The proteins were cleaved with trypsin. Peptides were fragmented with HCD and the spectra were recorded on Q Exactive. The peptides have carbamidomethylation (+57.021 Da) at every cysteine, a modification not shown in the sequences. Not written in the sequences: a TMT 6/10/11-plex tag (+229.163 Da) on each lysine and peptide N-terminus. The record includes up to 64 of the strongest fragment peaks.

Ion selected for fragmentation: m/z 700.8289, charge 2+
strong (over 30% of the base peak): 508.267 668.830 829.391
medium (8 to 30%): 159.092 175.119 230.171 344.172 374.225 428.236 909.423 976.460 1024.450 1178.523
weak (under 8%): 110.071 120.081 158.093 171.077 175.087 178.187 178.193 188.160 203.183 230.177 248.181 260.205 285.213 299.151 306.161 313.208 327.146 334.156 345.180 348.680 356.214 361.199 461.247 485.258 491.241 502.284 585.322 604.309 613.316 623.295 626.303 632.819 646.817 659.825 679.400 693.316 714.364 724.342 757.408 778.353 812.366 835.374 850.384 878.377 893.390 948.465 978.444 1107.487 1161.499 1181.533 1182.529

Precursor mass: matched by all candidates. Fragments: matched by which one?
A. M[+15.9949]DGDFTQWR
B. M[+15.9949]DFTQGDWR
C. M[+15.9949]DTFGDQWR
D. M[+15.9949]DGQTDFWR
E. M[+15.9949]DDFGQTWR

Candidate D.

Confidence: very high, 99%
Assigned peaks:
120.081	immonium F
158.093	y1-NH3+
159.092	immonium W
175.119	y1+
230.171	intact tag
344.172	y2-NH3+
361.199	y2+
428.236	b2-CH4SO+
485.258	b3-CH4SO+
491.241	y3-NH3+
508.267	y3+
613.316	b4-CH4SO+
623.295	y4+
668.830	precursor-CH4SO++
714.364	b5-CH4SO+
724.342	y5+
829.391	b6-CH4SO+
835.374	y6-NH3+
893.390	b6+
909.423	y7+
976.460	b7-CH4SO+
1024.450	y8+